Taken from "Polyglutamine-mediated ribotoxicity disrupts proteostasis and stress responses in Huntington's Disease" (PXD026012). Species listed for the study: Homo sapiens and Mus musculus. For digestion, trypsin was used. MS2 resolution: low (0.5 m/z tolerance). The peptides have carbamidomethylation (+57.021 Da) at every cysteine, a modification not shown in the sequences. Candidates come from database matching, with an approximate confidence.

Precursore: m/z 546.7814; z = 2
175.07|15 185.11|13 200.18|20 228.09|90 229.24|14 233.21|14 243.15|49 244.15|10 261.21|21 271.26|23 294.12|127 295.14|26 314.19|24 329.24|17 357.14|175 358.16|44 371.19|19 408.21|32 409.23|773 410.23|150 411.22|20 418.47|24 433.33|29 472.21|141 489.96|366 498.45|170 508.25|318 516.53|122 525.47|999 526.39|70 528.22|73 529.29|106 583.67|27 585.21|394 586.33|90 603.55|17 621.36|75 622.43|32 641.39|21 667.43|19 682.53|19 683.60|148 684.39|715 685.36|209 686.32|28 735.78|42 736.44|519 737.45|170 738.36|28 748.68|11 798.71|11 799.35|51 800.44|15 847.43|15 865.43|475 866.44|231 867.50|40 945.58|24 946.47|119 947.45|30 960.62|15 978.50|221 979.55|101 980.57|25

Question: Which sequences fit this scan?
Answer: (carb)-ALEDLVDFK, 90%

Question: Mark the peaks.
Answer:
294.12: y2
409.23: y3
508.25: y4
621.36: y5
736.44: y6
865.43: y7
433.33: y7 2+
978.50: y8
489.96: y8 2+
228.09: b2
357.14: b3
472.21: b4
585.21: b5
684.39: b6
799.35: b7
946.47: b8
847.43: y7-H2O
200.18: a2
358.16: b3 isotope
410.23: y3 isotope
586.33: b5 isotope
622.43: y5 isotope
685.36: b6 isotope
737.45: y6 isotope
800.44: b7 isotope
866.44: y7 isotope
947.45: b8 isotope
979.55: y8 isotope

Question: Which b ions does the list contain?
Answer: b2, b3, b4, b5, b6, b7 and b8.